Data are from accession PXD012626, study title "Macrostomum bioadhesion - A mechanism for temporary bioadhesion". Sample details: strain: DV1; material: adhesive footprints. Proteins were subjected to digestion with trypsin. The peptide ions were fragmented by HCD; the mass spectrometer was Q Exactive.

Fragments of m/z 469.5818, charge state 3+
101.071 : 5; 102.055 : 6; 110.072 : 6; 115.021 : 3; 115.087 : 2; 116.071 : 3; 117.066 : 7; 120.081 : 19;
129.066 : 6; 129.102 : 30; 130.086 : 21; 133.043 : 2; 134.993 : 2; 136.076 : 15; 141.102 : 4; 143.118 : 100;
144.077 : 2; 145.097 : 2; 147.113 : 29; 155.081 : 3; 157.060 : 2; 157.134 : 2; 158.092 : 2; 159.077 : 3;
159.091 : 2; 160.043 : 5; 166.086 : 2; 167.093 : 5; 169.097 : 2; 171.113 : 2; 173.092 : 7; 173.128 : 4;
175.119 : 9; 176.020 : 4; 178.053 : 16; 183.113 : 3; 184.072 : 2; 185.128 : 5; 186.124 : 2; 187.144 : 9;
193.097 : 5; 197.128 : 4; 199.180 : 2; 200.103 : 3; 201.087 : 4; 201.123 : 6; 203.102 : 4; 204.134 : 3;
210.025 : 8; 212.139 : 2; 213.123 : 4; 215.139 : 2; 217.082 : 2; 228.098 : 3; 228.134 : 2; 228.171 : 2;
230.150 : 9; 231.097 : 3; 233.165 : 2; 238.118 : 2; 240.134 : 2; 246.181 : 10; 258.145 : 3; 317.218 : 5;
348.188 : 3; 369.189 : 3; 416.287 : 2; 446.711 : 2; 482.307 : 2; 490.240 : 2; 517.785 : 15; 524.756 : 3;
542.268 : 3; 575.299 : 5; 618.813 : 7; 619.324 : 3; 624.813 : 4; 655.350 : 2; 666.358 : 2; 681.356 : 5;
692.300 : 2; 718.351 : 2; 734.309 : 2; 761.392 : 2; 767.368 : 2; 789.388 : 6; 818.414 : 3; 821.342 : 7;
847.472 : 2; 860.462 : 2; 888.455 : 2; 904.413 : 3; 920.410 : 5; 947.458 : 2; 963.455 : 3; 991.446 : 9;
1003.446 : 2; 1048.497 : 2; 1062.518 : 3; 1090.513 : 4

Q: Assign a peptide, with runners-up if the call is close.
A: (+57.02)-LSDFRADEVAVK
Chance of being right: 0.85
Other possibilities: something unlisted (0.15)

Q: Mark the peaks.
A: [(147.113, "y1 +K"), (246.181, "y2 +V"), (317.218, "y3 +A"), (416.287, "y4 +V"), (517.785, "y9²⁺"), (575.299, "y10²⁺ +D"), (618.813, "y11²⁺ +S"), (171.113, "b1 +(+57.02)-L"), (258.145, "b2 +S"), (991.446, "b8"), (1090.513, "b9 +V"), (129.102, "y1-H2O"), (130.086, "y1-NH3"), (228.171, "y2-H2O"), (240.134, "b2-H2O"), (143.118, "a1"), (230.150, "a2"), (963.455, "a8"), (1062.518, "a9"), (490.240, "DFRA internal"), (102.055, "imm E"), (120.081, "imm F")]

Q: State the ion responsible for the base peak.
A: Ion: a1. m/z: 143.118. Corresponds to the first residue (L), charge 1+, minus CO.